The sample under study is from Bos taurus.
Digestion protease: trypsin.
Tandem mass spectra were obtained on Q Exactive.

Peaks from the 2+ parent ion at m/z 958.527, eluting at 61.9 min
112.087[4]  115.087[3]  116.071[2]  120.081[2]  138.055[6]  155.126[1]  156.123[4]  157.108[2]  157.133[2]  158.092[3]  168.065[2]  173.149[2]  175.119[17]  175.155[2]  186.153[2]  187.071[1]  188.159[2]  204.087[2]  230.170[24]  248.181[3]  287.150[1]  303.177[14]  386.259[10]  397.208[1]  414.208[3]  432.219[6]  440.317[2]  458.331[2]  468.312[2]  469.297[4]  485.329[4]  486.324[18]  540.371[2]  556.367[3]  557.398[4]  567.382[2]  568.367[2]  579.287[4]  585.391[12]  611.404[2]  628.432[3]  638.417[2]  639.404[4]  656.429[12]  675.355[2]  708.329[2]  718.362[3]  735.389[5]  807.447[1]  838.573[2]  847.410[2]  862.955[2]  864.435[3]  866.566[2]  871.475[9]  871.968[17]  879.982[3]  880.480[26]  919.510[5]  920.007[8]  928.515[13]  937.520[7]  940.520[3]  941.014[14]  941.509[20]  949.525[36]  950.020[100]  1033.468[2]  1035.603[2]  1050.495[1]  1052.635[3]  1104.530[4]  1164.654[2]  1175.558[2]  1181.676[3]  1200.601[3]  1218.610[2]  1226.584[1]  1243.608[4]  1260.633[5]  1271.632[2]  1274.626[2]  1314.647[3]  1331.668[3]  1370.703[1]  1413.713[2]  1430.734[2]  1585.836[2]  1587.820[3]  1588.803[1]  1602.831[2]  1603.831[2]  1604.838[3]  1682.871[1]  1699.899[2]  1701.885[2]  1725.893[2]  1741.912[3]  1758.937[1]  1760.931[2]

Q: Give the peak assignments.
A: 112.087 -> R-NH3 immonium | 120.081 -> F immonium | 157.108 -> y1-H2O | 158.092 -> y1-NH3 | 175.119 -> y1 | 187.071 -> internal GE | 230.170 -> cleaved tag | 303.177 -> y3 | 397.208 -> internal PLGE | 414.208 -> y4-H2O | 432.219 -> y4 | 458.331 -> a2 | 468.312 -> b2-H2O | 469.297 -> b2-NH3 | 486.324 -> b2 | 557.398 -> a3 | 567.382 -> b3-H2O | 568.367 -> b3-NH3 | 585.391 -> b3 | 628.432 -> a4 | 638.417 -> b4-H2O | 639.404 -> b4-NH3 | 656.429 -> b4 | 718.362 -> y6-NH3 | 735.389 -> y6 | 807.447 -> b12++ | 838.573 -> a6 | 847.410 -> y7-NH3 | 862.955 -> b14-NH3++ | 864.435 -> y7 | 866.566 -> b6 | 871.475 -> b14++ | 871.968 -> b14++ M+1 | 949.525 -> parent-H2O++ | 950.020 -> parent-NH3++ | 1033.468 -> y9-NH3 | 1035.603 -> b8-NH3 | 1050.495 -> y9 | 1052.635 -> b8 | 1164.654 -> b9-NH3 | 1181.676 -> b9 | 1243.608 -> y11-NH3 | 1260.633 -> y11 | 1314.647 -> y12-NH3 | 1331.668 -> y12 | 1413.713 -> y13-NH3 | 1430.734 -> y13

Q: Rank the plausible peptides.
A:
#1 QK[TMT6plex]VAPLGEEFREGAR (98%)

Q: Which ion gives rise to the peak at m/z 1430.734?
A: m/z 1430.734 corresponds to y13, i.e. the last 13 residues (VAPLGEEFREGAR), charge 1+.

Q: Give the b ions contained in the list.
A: b2, b3, b4, b6, b8, b9, b12 and b14.

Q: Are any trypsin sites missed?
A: Count: 2. Location: after K2 and R11.